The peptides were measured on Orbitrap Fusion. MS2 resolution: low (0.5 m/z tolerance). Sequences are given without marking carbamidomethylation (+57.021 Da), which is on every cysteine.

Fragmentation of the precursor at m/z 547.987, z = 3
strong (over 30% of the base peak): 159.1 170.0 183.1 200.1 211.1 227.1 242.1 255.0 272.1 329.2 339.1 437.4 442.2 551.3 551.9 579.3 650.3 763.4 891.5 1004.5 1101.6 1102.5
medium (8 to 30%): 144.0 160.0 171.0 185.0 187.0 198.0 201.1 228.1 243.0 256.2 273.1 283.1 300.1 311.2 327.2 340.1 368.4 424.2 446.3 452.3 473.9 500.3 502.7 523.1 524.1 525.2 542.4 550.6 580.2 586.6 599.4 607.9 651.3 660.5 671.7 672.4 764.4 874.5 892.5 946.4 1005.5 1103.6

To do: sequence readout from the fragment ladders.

The precursor has m/z 547.987 and charge 3+, which gives a neutral mass of 1640.939 Da.

We read the y series from the C-terminus, starting from water plus a proton (19.018):
y ion 185.0: +166.0 = residues not identified by this step
y ion 272.1: +87.1 = S
y ion 329.2: +57.1 = G
y ion 442.2: +113.0 = L/I
y ion 579.3: +137.1 = H
y ion 650.3: +71.0 = A
y ion 763.4: +113.1 = L/I
y ion 891.5: +128.1 = K/Q
y ion 1004.5: +113.0 = L/I
y ion 1101.6: +97.1 = P
Last y -> MH+ (whole peptide): 540.3 = residues not identified by this step

Result: <540.3>PL(K/Q)LAHLGS<166.0>, incomplete where a mass is shown. Any L could be I.

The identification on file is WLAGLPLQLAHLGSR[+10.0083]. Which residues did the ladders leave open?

The gap of 540.3 is WLAGL, calculated 540.306.
The gap of 166.0 is R[+10.0083], calculated 166.109.
Calculated mass 1640.939 Da; observed 1640.939 Da.

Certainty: 99%
Labelled peaks: 159.1 immonium W | 185.0 y1 | 272.1 y2 | 300.1 b2 | 329.2 y3 | 424.2 y4-H2O | 442.2 y4 | 446.3 y8^2+ | 502.7 y9^2+ | 551.3 y10^2+ | 579.3 y5 | 580.2 y5 isotope | 607.9 y11^2+ | 650.3 y6 | 651.3 y6 isotope | 763.4 y7 | 764.4 y7 isotope | 891.5 y8 | 892.5 y8 isotope | 1004.5 y9 | 1005.5 y9 isotope | 1101.6 y10 | 1102.5 y10 isotope